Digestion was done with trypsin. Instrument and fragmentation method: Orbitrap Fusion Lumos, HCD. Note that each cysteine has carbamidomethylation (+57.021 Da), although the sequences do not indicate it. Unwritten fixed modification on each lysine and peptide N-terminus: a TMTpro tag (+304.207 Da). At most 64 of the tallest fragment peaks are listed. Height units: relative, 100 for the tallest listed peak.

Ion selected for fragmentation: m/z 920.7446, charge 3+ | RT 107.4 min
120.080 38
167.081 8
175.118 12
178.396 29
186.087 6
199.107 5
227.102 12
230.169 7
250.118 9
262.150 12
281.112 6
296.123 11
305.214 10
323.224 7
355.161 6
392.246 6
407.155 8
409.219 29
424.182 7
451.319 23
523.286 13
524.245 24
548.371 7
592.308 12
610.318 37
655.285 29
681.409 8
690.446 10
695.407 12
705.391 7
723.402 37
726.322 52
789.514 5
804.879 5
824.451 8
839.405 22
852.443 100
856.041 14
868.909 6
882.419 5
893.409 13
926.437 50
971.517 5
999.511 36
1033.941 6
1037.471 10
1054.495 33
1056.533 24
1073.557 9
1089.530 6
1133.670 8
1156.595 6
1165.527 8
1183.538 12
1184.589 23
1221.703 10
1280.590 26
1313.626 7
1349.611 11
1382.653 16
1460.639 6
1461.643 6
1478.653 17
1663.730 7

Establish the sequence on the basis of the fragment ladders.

In neutral form, the 3+ precursor at m/z 920.7446 has a mass of 2759.212 Da.

With water plus a proton (19.018) as the starting point, the y ladder from the C-terminus reads:
y1 175.118: +156.100 = R
y2 262.150: +87.032 = S
y3 409.219: +147.069 = F
y4 524.245: +115.026 = D
y5 655.285: +131.040 = M
y6 726.322: +71.037 = A
y7 839.405: +113.083 = L/I
y8 926.437: +87.032 = S
y9 1054.495: +128.058 = Q
y10 1183.538: +129.043 = E
y11 1280.590: +97.052 = P
Interval from the last y ion to the full peptide (MH+): 1479.63 = residues left unassigned

b series | from N-terminus | start H+ (1.007):
b1 392.246: +391.239 = S with the terminal +304.21
b2 523.286: +131.040 = M
b3 610.318: +87.032 = S
b4 723.402: +113.084 = L/I
b5 852.443: +129.041 = E
b6 999.511: +147.068 = F
b7 1056.533: +57.022 = G
b8 1184.589: +128.056 = Q
b9 1313.626: +129.037 = E

Across the two ladders, b 1313.626 to the complement of y 1280.590: 167.01 = S(+79.97)

With a calculated mass of 2759.214 Da, SMSIEFGQES(+79.97)PEQSLAMDFSR is the matched peptide. Telling L from I takes more than these masses.

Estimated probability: 99%
Labelled peaks:
y1 175.118
y2 262.150
y3 409.219
y4 524.245
y5 655.285
y6 726.322
y7 839.405
y8 926.437
y9 1054.495
y10 1183.538
y11 1280.590
b1 392.246
b2 523.286
b3 610.318
b4 723.402
b5 852.443
b6 999.511
b7 1056.533
b8 1184.589
b9 1313.626
y9-NH3 1037.471
y10-H2O 1165.527
y12-H3PO4 1349.611
y13-H3PO4 1478.653
y15-H3PO4 1663.730
b3-H2O 592.308
b4-H2O 705.391
b10-H3PO4 1382.653
a4 695.407
a5 824.451
a6 971.517
a8 1156.595
int. GQ 186.087
int. PE-CO 199.107
int. PE 227.102
int. PEQ 355.161
immonium F 120.080
tag ion 305.214